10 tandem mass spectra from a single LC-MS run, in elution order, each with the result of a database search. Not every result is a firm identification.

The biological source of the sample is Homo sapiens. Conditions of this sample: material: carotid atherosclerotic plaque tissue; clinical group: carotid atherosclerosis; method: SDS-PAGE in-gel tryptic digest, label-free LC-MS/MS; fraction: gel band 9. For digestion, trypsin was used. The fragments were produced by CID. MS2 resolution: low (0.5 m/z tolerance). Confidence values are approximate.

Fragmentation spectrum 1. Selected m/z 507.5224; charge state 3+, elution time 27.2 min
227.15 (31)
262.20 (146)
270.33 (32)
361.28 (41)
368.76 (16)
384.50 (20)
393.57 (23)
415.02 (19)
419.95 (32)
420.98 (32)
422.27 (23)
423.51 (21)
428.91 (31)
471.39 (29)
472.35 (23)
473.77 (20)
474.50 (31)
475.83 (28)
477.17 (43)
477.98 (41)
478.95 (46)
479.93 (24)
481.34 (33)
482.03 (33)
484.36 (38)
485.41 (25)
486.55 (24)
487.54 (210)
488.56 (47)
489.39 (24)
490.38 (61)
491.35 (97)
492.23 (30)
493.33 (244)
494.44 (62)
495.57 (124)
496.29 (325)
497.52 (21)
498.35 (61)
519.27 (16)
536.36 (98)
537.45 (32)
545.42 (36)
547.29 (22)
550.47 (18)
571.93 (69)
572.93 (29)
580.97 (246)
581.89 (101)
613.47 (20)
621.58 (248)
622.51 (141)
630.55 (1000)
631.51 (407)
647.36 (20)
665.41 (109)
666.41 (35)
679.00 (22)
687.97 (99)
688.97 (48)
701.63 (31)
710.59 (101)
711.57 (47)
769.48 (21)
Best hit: TC(cam)VADESAENC(cam)DK and a sodium ion in place of a proton (+21.982 Da), position not fixed by the fragments - high
Source protein: Albumin (ALB, P02768)
Peak identities:
630.55: y11++ or b11++
621.58: b11-H2O++ or y11-H2O++
580.97: y10++
493.33: b9++
487.54: y8++
262.20: y2 or b2
665.41: y5
710.59: y12++
687.97: b12++
536.36: y4
361.28: b3
666.41: y5 M+1
537.45: y4 M+1
422.27: y3
547.29: b5

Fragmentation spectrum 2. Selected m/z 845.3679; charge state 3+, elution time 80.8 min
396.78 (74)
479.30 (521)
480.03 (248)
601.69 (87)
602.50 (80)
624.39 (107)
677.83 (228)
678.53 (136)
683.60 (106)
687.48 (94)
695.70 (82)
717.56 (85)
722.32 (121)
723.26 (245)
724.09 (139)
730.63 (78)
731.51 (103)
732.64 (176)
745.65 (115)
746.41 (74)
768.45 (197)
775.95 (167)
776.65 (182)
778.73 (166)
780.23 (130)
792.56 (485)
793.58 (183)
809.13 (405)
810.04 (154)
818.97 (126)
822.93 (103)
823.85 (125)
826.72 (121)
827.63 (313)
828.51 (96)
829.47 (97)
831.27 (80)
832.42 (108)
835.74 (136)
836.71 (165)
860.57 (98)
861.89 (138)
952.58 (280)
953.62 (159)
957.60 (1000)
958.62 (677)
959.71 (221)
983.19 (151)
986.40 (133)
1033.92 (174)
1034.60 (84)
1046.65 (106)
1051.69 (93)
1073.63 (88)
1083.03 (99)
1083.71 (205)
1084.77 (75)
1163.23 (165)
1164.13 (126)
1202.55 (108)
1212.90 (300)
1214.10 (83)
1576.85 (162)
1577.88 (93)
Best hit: unassigned

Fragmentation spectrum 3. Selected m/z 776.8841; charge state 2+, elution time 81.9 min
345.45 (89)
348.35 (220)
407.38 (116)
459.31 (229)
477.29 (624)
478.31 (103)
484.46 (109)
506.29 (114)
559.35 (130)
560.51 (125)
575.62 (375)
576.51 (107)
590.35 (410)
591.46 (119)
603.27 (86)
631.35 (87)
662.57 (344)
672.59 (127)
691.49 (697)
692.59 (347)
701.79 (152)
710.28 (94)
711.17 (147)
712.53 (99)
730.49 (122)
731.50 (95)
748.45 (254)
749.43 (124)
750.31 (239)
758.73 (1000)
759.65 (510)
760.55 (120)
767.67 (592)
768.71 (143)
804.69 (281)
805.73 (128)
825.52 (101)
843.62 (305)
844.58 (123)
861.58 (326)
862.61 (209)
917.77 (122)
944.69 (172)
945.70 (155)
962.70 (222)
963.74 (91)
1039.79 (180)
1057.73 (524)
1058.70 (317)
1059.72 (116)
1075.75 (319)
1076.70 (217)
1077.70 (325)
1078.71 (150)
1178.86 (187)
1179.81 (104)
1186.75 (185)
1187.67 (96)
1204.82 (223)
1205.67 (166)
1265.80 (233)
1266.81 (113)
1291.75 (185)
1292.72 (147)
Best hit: GSAASTC(cam)ILTIESKN at M+1 - high
Modifications: carbamidomethylation on C7; Explained intensity: 60%; Source protein: Nexilin (NEXN, Q0ZGT2); Order taken from the database: G1-A4, K14-N15
Peak identities:
691.49: y6
477.29: y4
767.67: parent-H2O++
1057.73: b11-H2O
692.59: y6 M+1
861.58: b9
1077.70: y9
1075.75: b11
1058.70: b11-H2O M+1
843.62: b9-H2O
804.69: y7
748.45: b8
1265.80: y11
1204.82: b12
962.70: b10
348.35: y3
1076.70: b11 M+1
862.61: b9 M+1
1178.86: y10
1291.75: b13
1186.75: b12-H2O
944.69: b10-H2O
1205.67: b12 M+1
1078.71: y9 M+1
1292.72: b13 M+1
805.73: y7 M+1
749.43: b8 M+1
844.58: b9-H2O M+1
730.49: b8-H2O
917.77: y8
1266.81: y11 M+1
1179.81: y10 M+1
478.31: y4 M+1
1187.67: b12-H2O M+1
963.74: b10 M+1

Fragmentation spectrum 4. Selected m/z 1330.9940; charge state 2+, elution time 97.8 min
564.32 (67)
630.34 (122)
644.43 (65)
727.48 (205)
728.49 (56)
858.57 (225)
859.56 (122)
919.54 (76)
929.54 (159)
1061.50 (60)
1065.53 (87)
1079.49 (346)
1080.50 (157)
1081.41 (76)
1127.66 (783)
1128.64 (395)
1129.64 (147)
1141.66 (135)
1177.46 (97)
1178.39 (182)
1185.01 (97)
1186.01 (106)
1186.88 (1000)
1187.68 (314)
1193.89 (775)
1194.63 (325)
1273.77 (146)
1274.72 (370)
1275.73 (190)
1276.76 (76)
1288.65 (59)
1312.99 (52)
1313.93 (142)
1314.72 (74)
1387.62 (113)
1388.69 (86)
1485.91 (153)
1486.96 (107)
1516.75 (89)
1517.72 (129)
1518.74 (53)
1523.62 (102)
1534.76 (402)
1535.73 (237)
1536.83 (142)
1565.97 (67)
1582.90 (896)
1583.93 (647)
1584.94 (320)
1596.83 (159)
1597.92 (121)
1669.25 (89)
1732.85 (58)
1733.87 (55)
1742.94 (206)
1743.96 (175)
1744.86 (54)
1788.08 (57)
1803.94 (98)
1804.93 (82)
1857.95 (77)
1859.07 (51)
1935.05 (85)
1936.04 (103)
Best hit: no reliable match

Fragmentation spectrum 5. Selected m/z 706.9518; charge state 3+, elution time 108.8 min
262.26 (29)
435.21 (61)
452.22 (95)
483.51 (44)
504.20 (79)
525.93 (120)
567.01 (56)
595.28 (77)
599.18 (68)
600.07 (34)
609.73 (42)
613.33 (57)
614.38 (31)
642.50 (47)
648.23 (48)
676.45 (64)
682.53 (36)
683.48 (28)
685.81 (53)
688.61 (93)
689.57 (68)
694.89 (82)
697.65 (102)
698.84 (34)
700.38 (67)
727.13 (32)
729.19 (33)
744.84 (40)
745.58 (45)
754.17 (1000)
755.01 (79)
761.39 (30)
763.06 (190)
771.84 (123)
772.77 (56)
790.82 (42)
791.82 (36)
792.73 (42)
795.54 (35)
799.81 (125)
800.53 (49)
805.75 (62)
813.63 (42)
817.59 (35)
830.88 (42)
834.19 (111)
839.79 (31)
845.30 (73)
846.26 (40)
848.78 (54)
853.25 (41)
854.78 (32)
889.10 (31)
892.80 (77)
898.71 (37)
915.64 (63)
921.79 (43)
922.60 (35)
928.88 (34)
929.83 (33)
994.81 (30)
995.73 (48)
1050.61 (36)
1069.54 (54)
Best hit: EC(cam)YC(cam)PPDFPS(-h2o)ALYC(cam)DSR - moderate
Peak identities:
754.17: y13++
525.93: y9++
834.19: y14++
700.38: y5
1050.61: y9

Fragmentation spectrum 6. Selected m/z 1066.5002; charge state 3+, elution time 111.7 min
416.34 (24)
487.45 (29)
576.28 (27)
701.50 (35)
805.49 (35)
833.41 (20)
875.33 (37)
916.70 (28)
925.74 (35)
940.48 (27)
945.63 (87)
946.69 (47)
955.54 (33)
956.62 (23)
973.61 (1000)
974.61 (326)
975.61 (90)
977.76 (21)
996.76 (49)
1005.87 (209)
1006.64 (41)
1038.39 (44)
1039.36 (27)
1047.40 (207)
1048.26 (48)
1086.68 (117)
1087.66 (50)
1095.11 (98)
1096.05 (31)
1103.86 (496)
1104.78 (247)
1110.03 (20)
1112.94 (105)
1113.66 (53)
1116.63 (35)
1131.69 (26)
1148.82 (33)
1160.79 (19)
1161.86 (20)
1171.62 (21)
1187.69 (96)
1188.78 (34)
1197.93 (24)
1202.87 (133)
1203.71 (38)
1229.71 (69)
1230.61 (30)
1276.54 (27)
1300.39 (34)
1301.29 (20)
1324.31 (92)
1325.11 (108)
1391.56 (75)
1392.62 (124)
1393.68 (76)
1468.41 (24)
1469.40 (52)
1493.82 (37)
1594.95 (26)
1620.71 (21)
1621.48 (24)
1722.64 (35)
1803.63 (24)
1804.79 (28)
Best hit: NFPPSQDASGDLYTTSSQLTLPATQC(cam)PDGK at M+1 - moderate; NFPPSQDASGDLYTTSSQ(deam)LTLPATQC(cam)PDGK - very low
Peak identities, taking the likeliest candidate:
973.61: y9
1103.86: b21-H2O++
974.61: y9 M+1
1005.87: b19++
1047.40: b20-H2O++
1392.62: b13
1086.68: y10
1112.94: b21++
1187.69: y11
1393.68: b13 M+1
1229.71: b12
1087.66: y10 M+1
996.76: b19-H2O++
1493.82: b14
805.49: y7
1116.63: b11
1188.78: y11 M+1
955.54: y9-H2O
1230.61: b12 M+1
487.45: y9++
576.28: y5
1594.95: b15
1468.41: y28++
416.34: y4

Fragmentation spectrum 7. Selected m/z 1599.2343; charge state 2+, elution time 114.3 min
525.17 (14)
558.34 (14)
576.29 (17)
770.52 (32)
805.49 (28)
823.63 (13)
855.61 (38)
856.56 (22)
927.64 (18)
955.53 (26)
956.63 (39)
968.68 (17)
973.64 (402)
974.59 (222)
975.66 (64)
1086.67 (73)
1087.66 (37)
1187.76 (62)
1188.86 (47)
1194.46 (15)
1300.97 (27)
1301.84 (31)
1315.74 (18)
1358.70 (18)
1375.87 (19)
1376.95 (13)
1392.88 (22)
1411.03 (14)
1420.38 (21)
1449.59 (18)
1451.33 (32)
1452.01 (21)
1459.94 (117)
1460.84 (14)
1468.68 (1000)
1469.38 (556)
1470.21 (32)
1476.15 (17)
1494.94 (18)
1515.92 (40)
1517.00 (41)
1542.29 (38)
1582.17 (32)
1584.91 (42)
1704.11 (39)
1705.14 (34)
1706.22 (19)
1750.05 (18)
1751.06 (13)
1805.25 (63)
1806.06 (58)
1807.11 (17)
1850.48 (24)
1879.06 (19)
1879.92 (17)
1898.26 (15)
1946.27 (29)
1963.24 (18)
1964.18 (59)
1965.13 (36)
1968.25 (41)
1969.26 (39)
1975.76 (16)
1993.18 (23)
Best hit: NFPPSQ(deam)DASGDLYTTSSQLTLPATQC(cam)PDGK - low; NFPPSQDASGDLYTTSSQ(deam)LTLPATQC(cam)PDGK - very low
The doubt is over which residue is modified.
Peak identities, taking the likeliest candidate:
1468.68: y28++
973.64: y9
1459.94: y28-H2O++
1086.67: y10
1187.76: y11
1188.86: y11 M+1
1584.91: y15-H2O
1517.00: y14 M+1
1968.25: y18
1515.92: y14
1969.26: y18 M+1
956.63: y9-NH3
1704.11: y16
1542.29: y29++
1087.66: y10 M+1
1705.14: y16 M+1
770.52: b7-NH3
805.49: y7
1300.97: y12
955.53: y9-H2O
1993.18: b19-H2O
1420.38: y27++

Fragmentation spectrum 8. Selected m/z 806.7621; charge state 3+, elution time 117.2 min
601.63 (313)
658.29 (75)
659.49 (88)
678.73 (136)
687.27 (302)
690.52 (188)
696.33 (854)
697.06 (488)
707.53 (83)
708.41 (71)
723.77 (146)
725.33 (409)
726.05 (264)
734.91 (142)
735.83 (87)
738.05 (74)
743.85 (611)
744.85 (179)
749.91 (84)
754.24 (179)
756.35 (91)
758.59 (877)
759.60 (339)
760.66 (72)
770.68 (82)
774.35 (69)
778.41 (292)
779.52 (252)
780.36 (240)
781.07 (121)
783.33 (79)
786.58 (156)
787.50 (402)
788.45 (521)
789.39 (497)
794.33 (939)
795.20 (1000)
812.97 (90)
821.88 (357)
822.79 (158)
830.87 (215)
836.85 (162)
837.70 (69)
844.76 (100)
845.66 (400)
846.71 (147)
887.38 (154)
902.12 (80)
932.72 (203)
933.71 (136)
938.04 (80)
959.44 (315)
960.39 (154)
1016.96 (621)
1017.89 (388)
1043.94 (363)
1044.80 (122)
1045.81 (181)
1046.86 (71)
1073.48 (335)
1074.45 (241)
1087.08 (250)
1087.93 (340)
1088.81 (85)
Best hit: no reliable match

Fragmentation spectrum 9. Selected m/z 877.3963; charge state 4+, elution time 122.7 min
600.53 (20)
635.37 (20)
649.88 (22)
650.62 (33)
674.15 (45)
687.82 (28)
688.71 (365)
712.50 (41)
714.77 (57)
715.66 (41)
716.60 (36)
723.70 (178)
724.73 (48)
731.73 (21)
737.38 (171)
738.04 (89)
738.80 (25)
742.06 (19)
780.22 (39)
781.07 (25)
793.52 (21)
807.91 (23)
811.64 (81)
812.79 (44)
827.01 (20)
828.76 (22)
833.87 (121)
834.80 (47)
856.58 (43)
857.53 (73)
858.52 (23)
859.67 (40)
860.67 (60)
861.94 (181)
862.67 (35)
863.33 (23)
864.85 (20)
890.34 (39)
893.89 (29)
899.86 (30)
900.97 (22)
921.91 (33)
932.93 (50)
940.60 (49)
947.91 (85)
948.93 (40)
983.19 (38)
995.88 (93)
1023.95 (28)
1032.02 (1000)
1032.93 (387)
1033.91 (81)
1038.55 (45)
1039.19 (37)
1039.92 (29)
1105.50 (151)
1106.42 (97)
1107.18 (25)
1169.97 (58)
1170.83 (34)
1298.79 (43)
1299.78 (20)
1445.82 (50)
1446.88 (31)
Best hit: SHC(pam)IAEVENDEM(ox)PADLPSLAADFVESKDVC(cam)K - very low
Peak identities:
723.70: b12++
737.38: y20+++
1105.50: y20++
833.87: y15++
947.91: y17++
811.64: b7
1445.82: b12
940.60: b8
812.79: b7 M+1
1298.79: b11
712.50: b6
890.34: y16++
983.19: y18++
1446.88: b12 M+1
793.52: b7-H2O
1299.78: b11 M+1

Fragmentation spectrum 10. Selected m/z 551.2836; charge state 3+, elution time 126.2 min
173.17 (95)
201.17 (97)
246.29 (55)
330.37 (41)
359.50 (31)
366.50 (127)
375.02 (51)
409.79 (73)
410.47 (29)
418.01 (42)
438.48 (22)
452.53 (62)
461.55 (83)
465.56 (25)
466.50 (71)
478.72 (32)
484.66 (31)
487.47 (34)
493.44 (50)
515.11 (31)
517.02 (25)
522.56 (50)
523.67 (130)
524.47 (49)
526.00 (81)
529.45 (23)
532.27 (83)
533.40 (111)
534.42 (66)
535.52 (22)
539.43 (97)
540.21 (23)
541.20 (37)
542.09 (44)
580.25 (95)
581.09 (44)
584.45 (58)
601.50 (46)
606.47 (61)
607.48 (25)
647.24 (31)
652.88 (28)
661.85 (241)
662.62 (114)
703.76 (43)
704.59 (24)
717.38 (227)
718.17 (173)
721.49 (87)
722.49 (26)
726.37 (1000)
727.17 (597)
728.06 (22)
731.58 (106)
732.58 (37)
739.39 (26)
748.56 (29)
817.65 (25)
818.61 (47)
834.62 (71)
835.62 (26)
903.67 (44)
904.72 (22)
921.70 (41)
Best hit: not identified